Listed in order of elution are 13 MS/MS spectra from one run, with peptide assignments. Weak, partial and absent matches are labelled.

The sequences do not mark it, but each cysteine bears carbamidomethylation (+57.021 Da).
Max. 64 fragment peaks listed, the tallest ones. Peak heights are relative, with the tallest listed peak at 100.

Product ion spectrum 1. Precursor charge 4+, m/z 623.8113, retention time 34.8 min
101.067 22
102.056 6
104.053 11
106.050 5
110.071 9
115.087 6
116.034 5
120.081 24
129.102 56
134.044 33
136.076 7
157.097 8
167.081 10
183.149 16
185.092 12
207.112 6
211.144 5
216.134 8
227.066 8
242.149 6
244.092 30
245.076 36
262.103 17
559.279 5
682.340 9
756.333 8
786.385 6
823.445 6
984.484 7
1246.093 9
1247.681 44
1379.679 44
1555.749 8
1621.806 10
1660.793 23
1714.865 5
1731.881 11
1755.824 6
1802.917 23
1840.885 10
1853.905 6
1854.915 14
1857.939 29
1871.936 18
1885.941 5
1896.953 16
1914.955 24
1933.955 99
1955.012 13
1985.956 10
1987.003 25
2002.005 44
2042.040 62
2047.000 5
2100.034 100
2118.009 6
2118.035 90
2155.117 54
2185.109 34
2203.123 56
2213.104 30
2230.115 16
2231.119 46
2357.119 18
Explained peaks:
ion	m/z
imm M	104.053
imm H	110.071
y1-H2O	116.034
imm F	120.081
y1	134.044
internal PS-CO	157.097
internal PS-H2O	167.081
internal PS	185.092
a2	207.112
internal SK	216.134
internal LQ	242.149
y2-H2O	244.092
y2-NH3	245.076
y2	262.103
b14-NH3	1714.865
b14	1731.881
b15	1802.917
b16	1933.955
b18-H2O	2100.034
b18	2118.035
a19	2203.123
b19-H2O	2213.104
b19	2231.119
First choice: FSKKSCIVHRMNKDAMPSLQD [probable, 90%]
Explained intensity: 48%; Bonds covered: 6 of 20; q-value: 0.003

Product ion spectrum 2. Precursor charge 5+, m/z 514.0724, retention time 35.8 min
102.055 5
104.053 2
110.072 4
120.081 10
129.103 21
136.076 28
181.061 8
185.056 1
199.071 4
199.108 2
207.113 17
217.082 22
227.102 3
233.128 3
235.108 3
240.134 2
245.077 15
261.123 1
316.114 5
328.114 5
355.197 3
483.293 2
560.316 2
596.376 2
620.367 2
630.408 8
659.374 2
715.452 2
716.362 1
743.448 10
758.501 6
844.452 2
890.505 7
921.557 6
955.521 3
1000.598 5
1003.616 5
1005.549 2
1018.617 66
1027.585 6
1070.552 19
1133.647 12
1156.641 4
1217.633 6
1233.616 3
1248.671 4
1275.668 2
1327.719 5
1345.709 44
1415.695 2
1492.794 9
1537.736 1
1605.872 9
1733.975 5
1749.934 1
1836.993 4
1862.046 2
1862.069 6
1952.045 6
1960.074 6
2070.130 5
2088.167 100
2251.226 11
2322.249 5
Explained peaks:
ion	m/z
imm E	102.055
imm F	120.081
y1-H2O	129.103
imm Y	136.076
internal PE-CO	199.108
internal AY-CO	207.113
a2	217.082
internal PE	227.102
internal YP-CO	233.128
internal AY	235.108
b2	245.077
internal YP	261.123
b3	316.114
internal PDD	328.114
internal PEK	355.197
internal PEKK	483.293
internal PEKKL	596.376
y5	630.408
internal PEKKLF	743.448
y6	758.501
y7	921.557
y8	1018.617
y9	1133.647
y20-NH3++	1217.633
y10	1248.671
y11-H2O	1327.719
y11	1345.709
b12-H2O	1415.695
y12	1492.794
y13	1605.872
y14	1733.975
y15	1862.069
y17-H2O	2070.130
y17	2088.167
y18	2251.226
y19	2322.249
First choice: DEAYPEKKLFPDDPYKKARQK [confident, 99%]
Explained intensity: 81%; Bonds covered: 14 of 20; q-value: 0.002

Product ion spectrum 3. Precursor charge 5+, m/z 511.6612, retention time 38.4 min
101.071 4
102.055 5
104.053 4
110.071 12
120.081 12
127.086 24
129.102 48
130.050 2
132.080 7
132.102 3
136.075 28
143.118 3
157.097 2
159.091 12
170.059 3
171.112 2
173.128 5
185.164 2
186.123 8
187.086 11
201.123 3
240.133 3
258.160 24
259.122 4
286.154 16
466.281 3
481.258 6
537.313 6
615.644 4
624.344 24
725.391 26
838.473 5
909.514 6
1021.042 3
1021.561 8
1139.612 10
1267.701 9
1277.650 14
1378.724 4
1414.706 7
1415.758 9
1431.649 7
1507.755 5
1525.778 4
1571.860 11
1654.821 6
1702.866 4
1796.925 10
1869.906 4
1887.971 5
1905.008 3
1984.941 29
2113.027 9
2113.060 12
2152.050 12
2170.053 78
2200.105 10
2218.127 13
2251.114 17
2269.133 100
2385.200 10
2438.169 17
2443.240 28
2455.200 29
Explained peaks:
ion	m/z
imm Q	101.071
imm E	102.055
internal VG-CO	129.102
imm Y	136.075
internal VG	157.097
imm W	159.091
internal GK	186.123
a2	258.160
b2	286.154
y3	466.281
y4	537.313
y5	624.344
y6	725.391
y7	838.473
y8	909.514
y10	1139.612
y11	1267.701
y12-H2O	1378.724
y13-H2O	1507.755
y13	1525.778
y14	1654.821
y16	1869.906
y17	1984.941
y18	2113.027
y19-H2O	2152.050
y19	2170.053
y20-H2O	2251.114
y20	2269.133
y21-NH3	2438.169
y21	2455.200
First choice: VWVGKDSQEEEKTEALTSAKRY [confident, 99%]
Explained intensity: 68%; Bonds covered: 16 of 21; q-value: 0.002

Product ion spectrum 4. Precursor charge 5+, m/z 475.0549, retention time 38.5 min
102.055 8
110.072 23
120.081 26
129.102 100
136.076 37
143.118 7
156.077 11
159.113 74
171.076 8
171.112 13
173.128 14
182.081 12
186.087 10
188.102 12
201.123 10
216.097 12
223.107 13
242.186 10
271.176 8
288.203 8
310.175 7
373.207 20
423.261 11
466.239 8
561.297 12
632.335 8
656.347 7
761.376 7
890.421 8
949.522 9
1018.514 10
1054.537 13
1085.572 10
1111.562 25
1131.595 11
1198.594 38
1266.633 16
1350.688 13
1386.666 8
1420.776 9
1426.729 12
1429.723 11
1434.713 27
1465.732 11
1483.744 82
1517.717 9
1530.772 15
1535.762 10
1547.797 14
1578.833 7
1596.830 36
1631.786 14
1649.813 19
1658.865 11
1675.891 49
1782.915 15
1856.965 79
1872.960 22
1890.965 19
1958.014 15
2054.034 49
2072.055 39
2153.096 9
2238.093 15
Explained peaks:
ion	m/z
imm Y	136.076
a2	173.128
y1	182.081
b2	201.123
y2	310.175
y3	423.261
y13	1429.723
y14	1530.772
y15	1658.865
y17	1856.965
y18	1958.014
y19-H2O	2054.034
y19	2072.055
y20-H2O	2153.096
First choice: ISVNTPTKTYGMGKGRAADLKY [confident, 98%]
Explained intensity: 25%; Bonds covered: 10 of 21; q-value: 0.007

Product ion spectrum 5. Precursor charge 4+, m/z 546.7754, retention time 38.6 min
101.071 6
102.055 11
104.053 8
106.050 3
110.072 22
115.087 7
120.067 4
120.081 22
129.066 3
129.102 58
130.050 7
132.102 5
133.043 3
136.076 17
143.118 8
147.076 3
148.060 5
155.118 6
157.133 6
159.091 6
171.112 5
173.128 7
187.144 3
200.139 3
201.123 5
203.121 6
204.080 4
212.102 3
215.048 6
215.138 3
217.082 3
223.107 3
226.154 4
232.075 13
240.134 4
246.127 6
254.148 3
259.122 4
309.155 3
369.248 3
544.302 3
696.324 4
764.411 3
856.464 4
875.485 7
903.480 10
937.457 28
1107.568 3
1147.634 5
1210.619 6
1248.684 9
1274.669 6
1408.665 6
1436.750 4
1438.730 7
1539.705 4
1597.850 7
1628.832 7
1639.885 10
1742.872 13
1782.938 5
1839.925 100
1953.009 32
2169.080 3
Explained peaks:
ion	m/z
y1-H2O	102.055
imm H	110.072
y1	120.067
imm F	120.081
imm C(cam)	133.043
a2	204.080
internal PN	212.102
internal PK	226.154
b2	232.075
y7	937.457
y13	1628.832
y14	1742.872
y15	1839.925
y16	1953.009
First choice: ACLPNLERVGHPKERCFT [probable, 90%]
Explained intensity: 45%; Bonds covered: 6 of 17; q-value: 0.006

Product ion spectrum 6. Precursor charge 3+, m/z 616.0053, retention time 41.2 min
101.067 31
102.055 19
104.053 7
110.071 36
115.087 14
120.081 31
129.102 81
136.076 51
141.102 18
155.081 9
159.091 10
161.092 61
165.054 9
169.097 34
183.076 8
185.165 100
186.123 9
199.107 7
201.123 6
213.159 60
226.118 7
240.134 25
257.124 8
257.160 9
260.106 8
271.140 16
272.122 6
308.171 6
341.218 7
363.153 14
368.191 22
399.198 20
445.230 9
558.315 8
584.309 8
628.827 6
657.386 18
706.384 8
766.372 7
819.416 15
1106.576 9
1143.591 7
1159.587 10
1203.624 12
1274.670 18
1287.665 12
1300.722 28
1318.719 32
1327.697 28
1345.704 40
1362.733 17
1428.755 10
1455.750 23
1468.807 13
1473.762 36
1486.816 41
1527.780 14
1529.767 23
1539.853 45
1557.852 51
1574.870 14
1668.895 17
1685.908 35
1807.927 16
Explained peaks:
ion	m/z
imm H	110.071
imm F	120.081
internal PA-CO	141.102
y2	161.092
internal PA	169.097
a2	185.165
internal GK	186.123
internal TP	199.107
b2	213.159
internal PAA	240.134
y3-H2O	271.140
y3-NH3	272.122
internal LGH	308.171
internal PAAQ	368.191
internal LGHH	445.230
b6	657.386
b12-H2O	1300.722
b12	1318.719
b14-H2O	1468.807
b14	1486.816
b15-H2O	1539.853
b15	1557.852
b16-NH3	1668.895
b16	1685.908
First choice: IVLGHHLGKDFTPAAQAA [probable, 90%]
Explained intensity: 52%; Bonds covered: 6 of 17; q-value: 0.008

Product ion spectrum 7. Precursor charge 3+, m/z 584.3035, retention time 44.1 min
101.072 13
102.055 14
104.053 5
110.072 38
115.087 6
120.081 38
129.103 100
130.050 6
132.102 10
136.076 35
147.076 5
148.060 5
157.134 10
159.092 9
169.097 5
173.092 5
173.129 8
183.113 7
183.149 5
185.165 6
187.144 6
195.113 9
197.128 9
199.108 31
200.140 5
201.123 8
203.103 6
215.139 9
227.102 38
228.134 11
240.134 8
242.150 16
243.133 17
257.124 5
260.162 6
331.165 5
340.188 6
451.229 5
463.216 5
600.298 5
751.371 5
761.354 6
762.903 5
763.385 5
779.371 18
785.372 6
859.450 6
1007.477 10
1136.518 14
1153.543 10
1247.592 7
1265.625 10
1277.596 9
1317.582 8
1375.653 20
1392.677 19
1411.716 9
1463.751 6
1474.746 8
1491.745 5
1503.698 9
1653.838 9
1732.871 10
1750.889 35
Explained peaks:
ion	m/z
imm Q	101.072
imm E	102.055
imm H	110.072
y1	132.102
a2	199.108
b2	227.102
y2-H2O	242.150
y2-NH3	243.133
y2	260.162
b3	340.188
a7	751.371
b7-H2O	761.354
y13++	762.903
b7	779.371
y7	859.450
b9	1007.477
b10	1136.518
b11-NH3	1247.592
b12-NH3	1375.653
b12	1392.677
y12	1411.716
a13	1463.751
b13	1491.745
y14	1653.838
prec	1750.889
First choice: PEINTSHLDEKQVQL [confident, 99%]
Explained intensity: 46%; Bonds covered: 10 of 14; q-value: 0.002

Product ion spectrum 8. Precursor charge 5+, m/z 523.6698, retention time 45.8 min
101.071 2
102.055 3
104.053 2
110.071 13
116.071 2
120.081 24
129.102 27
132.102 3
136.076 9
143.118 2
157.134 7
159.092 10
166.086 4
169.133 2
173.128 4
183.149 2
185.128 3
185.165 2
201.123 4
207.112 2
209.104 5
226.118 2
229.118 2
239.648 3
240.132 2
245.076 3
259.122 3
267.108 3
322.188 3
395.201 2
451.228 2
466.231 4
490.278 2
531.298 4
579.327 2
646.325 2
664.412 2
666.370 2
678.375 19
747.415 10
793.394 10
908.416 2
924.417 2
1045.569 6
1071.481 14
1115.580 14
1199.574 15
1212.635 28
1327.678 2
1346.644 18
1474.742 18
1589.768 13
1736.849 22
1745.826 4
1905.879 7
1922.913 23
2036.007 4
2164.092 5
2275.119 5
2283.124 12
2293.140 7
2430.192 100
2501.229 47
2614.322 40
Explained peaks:
ion	m/z
imm E	102.055
imm H	110.071
imm F	120.081
imm Y	136.076
a2	157.134
imm W	159.092
y1	166.086
b2	185.128
internal AH	209.104
b4++	226.118
y3++	239.648
internal HE	267.108
b3	322.188
internal HEK	395.201
b4	451.228
b5	579.327
b15+++	646.325
y6	793.394
y7	908.416
y8	1071.481
y9	1199.574
y10	1346.644
y11	1474.742
y12	1589.768
y13	1736.849
y14-NH3	1905.879
y14	1922.913
y15	2036.007
y16	2164.092
b18-H2O	2275.119
b18	2293.140
y18	2430.192
y19	2501.229
prec	2614.322
First choice: LAHEKIWFDKFKYDDAERRF [confident, 99%]
Explained intensity: 72%; Bonds covered: 18 of 19; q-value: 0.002

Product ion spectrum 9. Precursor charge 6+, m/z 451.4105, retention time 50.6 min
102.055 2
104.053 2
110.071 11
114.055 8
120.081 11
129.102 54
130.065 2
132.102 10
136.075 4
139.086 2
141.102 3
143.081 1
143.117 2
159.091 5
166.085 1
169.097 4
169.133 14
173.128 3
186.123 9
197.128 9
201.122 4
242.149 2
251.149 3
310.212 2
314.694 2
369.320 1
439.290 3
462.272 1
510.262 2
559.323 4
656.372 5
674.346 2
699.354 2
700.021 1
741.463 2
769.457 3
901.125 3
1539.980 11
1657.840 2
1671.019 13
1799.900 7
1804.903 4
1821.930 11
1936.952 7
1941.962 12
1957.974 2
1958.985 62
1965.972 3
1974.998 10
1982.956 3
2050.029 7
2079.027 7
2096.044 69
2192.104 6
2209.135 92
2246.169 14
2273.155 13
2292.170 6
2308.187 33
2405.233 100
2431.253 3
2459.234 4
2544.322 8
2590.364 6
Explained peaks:
ion	m/z
imm E	102.055
imm M	104.053
imm H	110.071
b1	114.055
imm F	120.081
y1	132.102
a2	143.081
imm W	159.091
internal PV-CO	169.133
internal GK	186.123
internal PV	197.128
internal LH	251.149
internal PVL	310.212
y16+++	699.354
y13-NH3	1657.840
y14-NH3	1804.903
y14	1821.930
y15-NH3	1941.962
y15	1958.985
y16-NH3	2079.027
y16	2096.044
y17-NH3	2192.104
y17	2209.135
b19	2273.155
y18	2308.187
y19	2405.233
a20	2431.253
b20	2459.234
y21	2590.364
First choice: [+42.0106]-AGKPVLHHFNARGRMECIRWLL [probable, 90%]
Explained intensity: 72%; Bonds covered: 10 of 21; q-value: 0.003

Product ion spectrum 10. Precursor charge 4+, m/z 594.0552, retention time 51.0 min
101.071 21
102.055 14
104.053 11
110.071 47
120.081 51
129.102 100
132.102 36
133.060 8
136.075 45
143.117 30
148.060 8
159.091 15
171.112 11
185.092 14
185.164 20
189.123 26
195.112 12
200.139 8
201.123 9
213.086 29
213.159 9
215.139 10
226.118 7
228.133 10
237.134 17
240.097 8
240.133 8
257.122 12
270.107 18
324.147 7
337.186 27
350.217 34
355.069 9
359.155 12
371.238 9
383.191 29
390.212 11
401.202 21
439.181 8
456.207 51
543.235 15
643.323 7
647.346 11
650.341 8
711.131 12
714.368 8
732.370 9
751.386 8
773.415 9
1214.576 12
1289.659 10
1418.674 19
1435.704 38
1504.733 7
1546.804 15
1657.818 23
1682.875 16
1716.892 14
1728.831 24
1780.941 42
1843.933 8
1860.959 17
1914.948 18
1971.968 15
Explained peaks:
ion	m/z
imm Q	101.071
imm H	110.071
imm F	120.081
y1	132.102
imm Y	136.075
imm W	159.091
y2-H2O	171.112
a2	185.164
y2	189.123
b2	213.159
internal PDG	270.107
b3	350.217
y4-H2O	383.191
y4	401.202
b5	650.341
b6	751.386
b10	1214.576
b12	1418.674
b15	1716.892
First choice: LVHWNTKYGDFGKAVQQPDGL [confident, 99%]
Explained intensity: 37%; Bonds covered: 10 of 20; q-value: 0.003

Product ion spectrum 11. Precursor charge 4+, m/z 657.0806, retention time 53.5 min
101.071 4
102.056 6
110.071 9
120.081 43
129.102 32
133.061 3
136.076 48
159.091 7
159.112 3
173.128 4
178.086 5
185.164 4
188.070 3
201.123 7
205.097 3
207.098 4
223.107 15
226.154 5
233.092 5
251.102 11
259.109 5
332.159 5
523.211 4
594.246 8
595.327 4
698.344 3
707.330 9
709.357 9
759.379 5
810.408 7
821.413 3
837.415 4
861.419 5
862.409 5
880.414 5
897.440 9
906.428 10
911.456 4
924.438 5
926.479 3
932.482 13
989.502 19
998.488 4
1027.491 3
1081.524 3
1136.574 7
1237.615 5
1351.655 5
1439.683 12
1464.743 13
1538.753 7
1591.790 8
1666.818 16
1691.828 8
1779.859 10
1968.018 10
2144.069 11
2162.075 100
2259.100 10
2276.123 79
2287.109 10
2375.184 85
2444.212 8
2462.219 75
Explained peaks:
ion	m/z
imm E	102.056
imm F	120.081
imm Y	136.076
internal FG	205.097
a2	223.107
internal PK	226.154
b2-H2O	233.092
b2	251.102
b3-H2O	332.159
y4	523.211
y5	594.246
internal PTRVED	698.344
y6	707.330
y20+++	759.379
y22+++	821.413
y8	932.482
y9	989.502
y10	1136.574
y11	1237.615
y12	1351.655
y13	1464.743
y19-H2O	2144.069
y19	2162.075
y20-NH3	2259.100
y20	2276.123
y21	2375.184
y22-H2O	2444.212
y22	2462.219
First choice: YSVNPTRVEDLNTFGPKIAGMCR [confident, 99%]
Explained intensity: 71%; Bonds covered: 13 of 22; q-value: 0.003

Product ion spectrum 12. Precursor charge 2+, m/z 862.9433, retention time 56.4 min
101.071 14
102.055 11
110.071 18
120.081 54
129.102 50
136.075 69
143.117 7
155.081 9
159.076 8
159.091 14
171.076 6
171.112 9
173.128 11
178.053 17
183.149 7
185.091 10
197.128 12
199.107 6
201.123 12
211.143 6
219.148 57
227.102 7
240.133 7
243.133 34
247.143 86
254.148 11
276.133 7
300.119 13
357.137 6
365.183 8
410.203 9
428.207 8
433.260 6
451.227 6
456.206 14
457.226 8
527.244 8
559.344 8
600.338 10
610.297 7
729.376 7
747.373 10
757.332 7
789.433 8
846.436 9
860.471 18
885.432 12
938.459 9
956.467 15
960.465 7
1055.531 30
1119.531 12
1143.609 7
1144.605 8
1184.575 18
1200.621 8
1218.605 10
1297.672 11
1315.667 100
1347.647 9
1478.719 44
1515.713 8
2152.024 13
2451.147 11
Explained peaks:
ion	m/z
imm E	102.055
imm F	120.081
imm Y	136.075
internal VA-CO	143.117
internal VA	171.112
internal PS	185.091
a2	219.148
y2-H2O	243.133
b2	247.143
internal PSD	300.119
internal PSDG	357.137
b3	410.203
internal PSDGV	456.206
internal PSDGVA	527.244
y5	559.344
y7	789.433
y8	860.471
y12-H2O	1200.621
y12	1218.605
y13-H2O	1297.672
y13	1315.667
b13-H2O	1347.647
y14	1478.719
First choice: VFYPSDGVATEKAVEL [probable, 90%]
Explained intensity: 57%; Bonds covered: 6 of 15; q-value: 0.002

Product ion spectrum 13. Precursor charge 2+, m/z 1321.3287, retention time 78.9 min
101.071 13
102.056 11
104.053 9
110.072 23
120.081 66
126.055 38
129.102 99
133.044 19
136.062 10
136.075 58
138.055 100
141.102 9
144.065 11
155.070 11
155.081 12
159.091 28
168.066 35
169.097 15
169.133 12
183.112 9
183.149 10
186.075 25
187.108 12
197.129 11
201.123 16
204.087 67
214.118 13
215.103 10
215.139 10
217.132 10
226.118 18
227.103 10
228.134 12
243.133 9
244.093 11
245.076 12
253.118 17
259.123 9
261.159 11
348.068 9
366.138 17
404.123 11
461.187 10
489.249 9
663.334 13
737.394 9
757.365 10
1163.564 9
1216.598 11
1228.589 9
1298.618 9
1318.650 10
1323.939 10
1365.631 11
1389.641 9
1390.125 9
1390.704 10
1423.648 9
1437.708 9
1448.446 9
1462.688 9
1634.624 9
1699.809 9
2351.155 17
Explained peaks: no ion series assigned
First choice: not identified

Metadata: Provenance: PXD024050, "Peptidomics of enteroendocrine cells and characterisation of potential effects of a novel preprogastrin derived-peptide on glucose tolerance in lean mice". The specimen is from Mus musculus. Peptidomics of mouse enteroendocrine cells (FACS-purified NeuroD1/YFP-positive cells), gastrointestinal tissue and primary intestinal culture supernatants to identify novel gut-derived peptides. Designs include regional comparison along the gut, basal versus forskolin/IBMX/glucose-stimulated secretion, and lean versus high fat diet-fed mice. Selected candidate peptides were then tested in vivo for effects on glucose tolerance. FACS-sorted cells or tissue homogenised in 6 M guanidine HCl, 80% acetonitrile precipitation, HLB µElution SPE, reduction and alkylation; nano-flow LC-MS/MS on Q Exactive Plus, data-dependent acquisition, PEAKS identification. The peptides were not produced by a protease digestion step.